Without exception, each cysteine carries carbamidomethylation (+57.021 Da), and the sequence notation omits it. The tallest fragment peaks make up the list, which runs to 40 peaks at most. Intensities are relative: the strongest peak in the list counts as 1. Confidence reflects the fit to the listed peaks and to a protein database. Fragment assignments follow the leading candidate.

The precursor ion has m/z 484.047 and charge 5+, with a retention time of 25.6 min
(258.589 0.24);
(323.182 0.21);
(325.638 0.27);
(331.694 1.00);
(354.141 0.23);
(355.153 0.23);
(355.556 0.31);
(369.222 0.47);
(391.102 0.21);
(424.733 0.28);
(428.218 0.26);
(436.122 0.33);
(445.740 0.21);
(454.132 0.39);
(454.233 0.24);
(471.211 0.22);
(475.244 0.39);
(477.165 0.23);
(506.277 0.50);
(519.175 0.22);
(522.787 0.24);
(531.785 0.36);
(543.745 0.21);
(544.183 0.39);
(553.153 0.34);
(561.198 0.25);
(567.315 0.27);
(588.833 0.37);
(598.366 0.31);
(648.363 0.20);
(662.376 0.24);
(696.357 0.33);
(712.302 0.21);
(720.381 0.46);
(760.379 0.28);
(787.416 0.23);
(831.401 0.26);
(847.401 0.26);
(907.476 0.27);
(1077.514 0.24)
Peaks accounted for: y3 369.222, y5 662.376, y5++ 331.694, y7++ 424.733, y8++ 475.244, y9++ 531.785, b4 561.198, y5-NH3++ 323.182, y6-NH3 760.379, y7-NH3 831.401, y9-H2O++ 522.787, y11-NH3++ 648.363, b4-NH3 544.183, b9-H2O++ 543.745
Peptide candidates:
* CEDRPVVFTHLLTADHRPPR [90%]
Modifications: only the fixed ones
Share of listed intensity explained: 39%
Cleavages seen: 6 of 19
Observed mass: 2415.199 Da
Order not fixed by the main ion series: C1-R4, P5-L11, A14-D15, H16-R17, P18-R20

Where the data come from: The sample: organism: Macaca fascicularis; material: sperm. The protein sample was treated with trypsin for digestion. Instrument = timsTOF Pro.